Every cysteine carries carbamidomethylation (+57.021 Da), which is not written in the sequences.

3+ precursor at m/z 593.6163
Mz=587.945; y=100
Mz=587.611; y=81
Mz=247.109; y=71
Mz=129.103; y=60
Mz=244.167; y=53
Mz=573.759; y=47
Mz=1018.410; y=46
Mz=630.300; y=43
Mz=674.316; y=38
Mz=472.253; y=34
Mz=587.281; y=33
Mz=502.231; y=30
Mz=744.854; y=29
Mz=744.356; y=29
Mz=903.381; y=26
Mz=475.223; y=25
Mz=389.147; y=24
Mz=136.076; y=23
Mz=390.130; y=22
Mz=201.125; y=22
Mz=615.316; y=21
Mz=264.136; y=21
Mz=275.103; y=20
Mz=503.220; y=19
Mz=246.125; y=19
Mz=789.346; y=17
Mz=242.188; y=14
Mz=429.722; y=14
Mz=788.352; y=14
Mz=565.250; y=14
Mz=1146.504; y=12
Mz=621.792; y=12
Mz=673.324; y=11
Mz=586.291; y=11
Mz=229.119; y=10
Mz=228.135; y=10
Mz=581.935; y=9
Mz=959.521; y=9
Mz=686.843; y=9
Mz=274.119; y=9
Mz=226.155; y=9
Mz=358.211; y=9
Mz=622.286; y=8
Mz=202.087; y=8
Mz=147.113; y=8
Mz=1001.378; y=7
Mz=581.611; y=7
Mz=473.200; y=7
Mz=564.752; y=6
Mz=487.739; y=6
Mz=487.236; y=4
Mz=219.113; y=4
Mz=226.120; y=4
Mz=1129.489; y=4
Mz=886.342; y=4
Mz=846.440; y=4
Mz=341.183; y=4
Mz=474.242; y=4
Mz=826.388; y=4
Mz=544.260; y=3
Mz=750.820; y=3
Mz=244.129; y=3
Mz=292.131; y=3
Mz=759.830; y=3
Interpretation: QYDIIKDNDSN(deam)NNPK [90%]
Calculated mass: 1777.8119 Da; Mass error: +8.5 ppm; Backbone bonds with an ion: 13 of 14; Protein: Fibronectin type III domain-containing protein 4 (FNDC4, Q9H6D8); Species: Homo sapiens; Order not shown by the fragments: Q1-Y2
Marked peaks: 147.113: y1+ | 244.167: y2+ | 358.211: y3+ | 472.253: y4+ | 587.281: y5+ | 674.316: y6+ | 789.346: y7+ | 903.381: y8+ | 1018.410: y9+ | 1146.504: y10+ | 573.759: y10++ | 630.300: y11++ | 686.843: y12++ | 744.356: y13++ | 292.131: b2+ | 129.103: y1-H2O+ | 226.155: y2-H2O+ | 341.183: y3-NH3+ | 1001.378: y9-NH3+ | 1129.489: y10-NH3+ | 564.752: y10-H2O++ | 565.250: y10-NH3++ | 621.792: y11-NH3++ | 274.119: b2-H2O+ | 275.103: b2-NH3+ | 389.147: b3-H2O+ | 390.130: b3-NH3+ | 502.231: b4-H2O+ | 503.220: b4-NH3+ | 615.316: b5-H2O+ | 429.722: b7-H2O++ | 487.236: b8-NH3++ | 544.260: b9-H2O++ | 759.830: b13-NH3++ | 264.136: a2+ | 587.611: parent-H2O+++ | 587.945: parent-NH3+++ | 201.125: int(DI-CO) | 229.119: int(DI) | 242.188: int(IK) | 244.129: int(KD) | 473.200: int(KDND) | 136.076: immonium Y | 744.854: y13++ iso1

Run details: The sample was sourced from Homo sapiens. Enzyme: trypsin. Method used for fragmentation: HCD.